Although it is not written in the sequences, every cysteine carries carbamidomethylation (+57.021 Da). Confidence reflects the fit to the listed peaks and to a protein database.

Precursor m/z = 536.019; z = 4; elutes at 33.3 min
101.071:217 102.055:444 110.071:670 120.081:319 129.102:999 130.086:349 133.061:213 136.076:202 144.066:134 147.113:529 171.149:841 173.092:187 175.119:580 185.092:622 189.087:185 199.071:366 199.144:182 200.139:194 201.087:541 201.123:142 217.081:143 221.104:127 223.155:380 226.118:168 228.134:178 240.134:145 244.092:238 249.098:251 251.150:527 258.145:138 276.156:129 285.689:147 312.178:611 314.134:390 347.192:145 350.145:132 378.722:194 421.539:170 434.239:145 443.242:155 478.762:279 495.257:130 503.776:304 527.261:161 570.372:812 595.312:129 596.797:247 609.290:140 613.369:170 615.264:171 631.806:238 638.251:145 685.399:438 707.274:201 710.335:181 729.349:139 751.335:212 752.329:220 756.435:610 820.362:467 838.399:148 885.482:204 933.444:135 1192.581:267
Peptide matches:
1. VVDQEQHLPEKQDTFAEK - 90%
Elemental formula: C93H145N25O33
Calculated monoisotopic mass: 2140.0437 Da
Bonds covered: 8 of 17
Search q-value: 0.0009
Source protein: Intermembrane lipid transfer protein VPS13A (VPS13A, Q96RL7)
Protein positions: 125-142
Protein's organism: Homo sapiens
Precursor neutral mass: 2140.047 Da
Peak identities: y1-H2O = 129.102, a2 = 171.149, imm H = 110.071, y1 = 147.113, imm E = 102.055, y1-NH3 = 130.086, imm F = 120.081, y10 = 1192.581, y10++ = 596.797, imm Q = 101.071, b2 = 199.144, y6 = 710.335, y7 = 838.399, y3 = 347.192, y2-H2O = 258.145, b16++ = 933.444, y5 = 595.312, y2 = 276.156

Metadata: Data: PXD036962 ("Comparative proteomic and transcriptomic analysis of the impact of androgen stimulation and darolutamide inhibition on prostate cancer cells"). Organism of origin: Homo sapiens. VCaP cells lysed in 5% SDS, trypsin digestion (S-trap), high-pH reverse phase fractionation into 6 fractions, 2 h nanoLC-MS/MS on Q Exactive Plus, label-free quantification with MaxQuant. The sample: strain: VCaP; material: prostate cancer cell line. The sample was digested using trypsin. Spectra from Q Exactive Plus, fragmentation method HCD.